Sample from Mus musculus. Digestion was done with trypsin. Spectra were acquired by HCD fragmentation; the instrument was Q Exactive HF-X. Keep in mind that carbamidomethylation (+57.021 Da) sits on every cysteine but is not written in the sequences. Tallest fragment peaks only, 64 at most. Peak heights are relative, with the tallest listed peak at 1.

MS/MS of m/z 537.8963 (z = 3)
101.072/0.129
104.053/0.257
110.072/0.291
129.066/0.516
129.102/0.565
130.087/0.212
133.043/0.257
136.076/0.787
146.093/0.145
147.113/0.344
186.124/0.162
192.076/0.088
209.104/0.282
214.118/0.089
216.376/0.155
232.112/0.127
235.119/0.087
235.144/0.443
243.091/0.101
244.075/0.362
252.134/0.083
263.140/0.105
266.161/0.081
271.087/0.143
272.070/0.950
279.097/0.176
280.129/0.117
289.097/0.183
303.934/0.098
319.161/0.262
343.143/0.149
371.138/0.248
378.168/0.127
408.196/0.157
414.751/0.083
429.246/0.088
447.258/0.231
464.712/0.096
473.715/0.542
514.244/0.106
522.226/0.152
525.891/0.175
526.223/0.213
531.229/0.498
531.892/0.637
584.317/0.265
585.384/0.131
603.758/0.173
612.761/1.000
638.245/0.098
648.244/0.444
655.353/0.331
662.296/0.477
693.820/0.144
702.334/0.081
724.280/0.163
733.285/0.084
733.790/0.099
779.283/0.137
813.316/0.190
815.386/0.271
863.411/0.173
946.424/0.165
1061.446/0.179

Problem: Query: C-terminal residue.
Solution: Lysine, K.

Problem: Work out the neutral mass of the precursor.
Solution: Applying (m/z − 1.00728) × 3 yields 1610.667 Da.

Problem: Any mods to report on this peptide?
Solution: The answer is no.

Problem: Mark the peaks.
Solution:
* 147.113 = y1
* 319.161 = y3
* 447.258 = y4
* 584.317 = y5
* 655.353 = y6
* 815.386 = y7
* 408.196 = y7²⁺
* 946.424 = y8
* 473.715 = y8²⁺
* 1061.446 = y9
* 531.229 = y9²⁺
* 612.761 = y10²⁺
* 662.296 = y11²⁺
* 289.097 = b2
* 733.285 = b12²⁺
* 129.102 = y1-H2O
* 130.087 = y1-NH3
* 429.246 = y4-H2O
* 464.712 = y8-H2O²⁺
* 522.226 = y9-H2O²⁺
* 603.758 = y10-H2O²⁺
* 271.087 = b2-H2O
* 272.070 = b2-NH3
* 371.138 = b3-NH3
* 648.244 = b5-H2O
* 779.283 = b6-H2O
* 724.280 = b12-H2O²⁺
* 101.072 = a1
* 531.892 = prec-H2O³⁺
* 186.124 = internal KG
* 209.104 = internal AH
* 235.144 = internal VY-CO
* 263.140 = internal VY
* 266.161 = internal HK
* 279.097 = internal YD
* 378.168 = internal VYD
* 104.053 = Imm-M
* 110.072 = Imm-H
* 133.043 = Imm-C(cam)
* 136.076 = Imm-Y
* 733.790 = b12²⁺ M+1

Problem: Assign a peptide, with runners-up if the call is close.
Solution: QCVYDMCAHKGDK [high]